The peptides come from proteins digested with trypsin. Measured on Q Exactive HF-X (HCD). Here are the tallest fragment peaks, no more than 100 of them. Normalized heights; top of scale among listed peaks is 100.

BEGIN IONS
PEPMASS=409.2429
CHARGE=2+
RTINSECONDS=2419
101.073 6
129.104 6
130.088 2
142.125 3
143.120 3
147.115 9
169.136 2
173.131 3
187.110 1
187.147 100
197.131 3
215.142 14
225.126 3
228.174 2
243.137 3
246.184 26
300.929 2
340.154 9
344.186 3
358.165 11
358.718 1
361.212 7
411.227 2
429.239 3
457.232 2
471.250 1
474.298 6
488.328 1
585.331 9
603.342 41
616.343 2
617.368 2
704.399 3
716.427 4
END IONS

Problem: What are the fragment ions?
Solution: 129.104 = y1-H2O+, 130.088 = y1-NH3+, 147.115 = y1+, 187.147 = a2+, 197.131 = b2-H2O+, 215.142 = b2+, 225.126 = int IE-H2O, 228.174 = y2-H2O+, 243.137 = int IE, 246.184 = y2+, 340.154 = int EID-H2O, 344.186 = b3+, 358.165 = int EID, 358.718 = y6++, 361.212 = y3+, 457.232 = int EIDV, 471.250 = int IEID, 474.298 = y4+, 585.331 = y5-H2O+, 603.342 = y5+, 716.427 = y6+

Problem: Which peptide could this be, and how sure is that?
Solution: TIEIDVK, probability 0.99

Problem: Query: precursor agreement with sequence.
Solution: The error is +14.6 ppm, given a calculated m/z of 409.2369.

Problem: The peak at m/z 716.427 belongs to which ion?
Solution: The m/z 716.427 peak is y6+, meaning the last 6 residues (IEIDVK), charge 1+.

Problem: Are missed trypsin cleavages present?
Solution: No missed sites.

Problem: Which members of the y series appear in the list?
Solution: y1, y2, y3, y4, y5 and y6.